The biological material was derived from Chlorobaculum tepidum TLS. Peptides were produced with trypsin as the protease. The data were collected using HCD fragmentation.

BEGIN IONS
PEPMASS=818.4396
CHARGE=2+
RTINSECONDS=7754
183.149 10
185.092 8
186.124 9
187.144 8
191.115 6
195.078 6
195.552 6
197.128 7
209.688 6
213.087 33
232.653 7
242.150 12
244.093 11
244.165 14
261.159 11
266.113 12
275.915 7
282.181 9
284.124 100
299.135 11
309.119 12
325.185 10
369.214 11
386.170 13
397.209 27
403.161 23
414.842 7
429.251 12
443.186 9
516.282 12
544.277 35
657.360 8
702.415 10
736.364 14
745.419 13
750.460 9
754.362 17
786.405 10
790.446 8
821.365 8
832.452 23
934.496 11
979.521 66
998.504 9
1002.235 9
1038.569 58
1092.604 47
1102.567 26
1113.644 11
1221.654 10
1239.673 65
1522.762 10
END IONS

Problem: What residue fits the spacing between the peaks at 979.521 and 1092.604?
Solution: Here the gap is 113.083, a match for leucine or isoleucine (L/I) with its residue mass of 113.084.

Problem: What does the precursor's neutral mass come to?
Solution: 1634.865 Da [(m/z − 1.00728) × 2].

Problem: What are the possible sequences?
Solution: DPALFIFSGGTTGKPK (firm, 99%)

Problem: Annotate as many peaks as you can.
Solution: 185.092 (a2), 186.124 (internal-GK), 195.078 (b2-H2O), 213.087 (b2), 244.165 (y2), 261.159 (internal-LF), 266.113 (b3-H2O), 282.181 (internal-PAL), 284.124 (b3), 369.214 (a4), 397.209 (b4), 429.251 (internal-PALF), 516.282 (a5), 544.277 (b5), 657.360 (b6), 745.419 (y8), 832.452 (y9), 979.521 (y10), 1092.604 (y11), 1221.654 (y12-H2O), 1239.673 (y12)

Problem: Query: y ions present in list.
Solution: y2, y8, y9, y10, y11 and y12.

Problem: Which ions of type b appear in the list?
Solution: b2, b3, b4, b5 and b6.

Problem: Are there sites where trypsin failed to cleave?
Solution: No site was missed.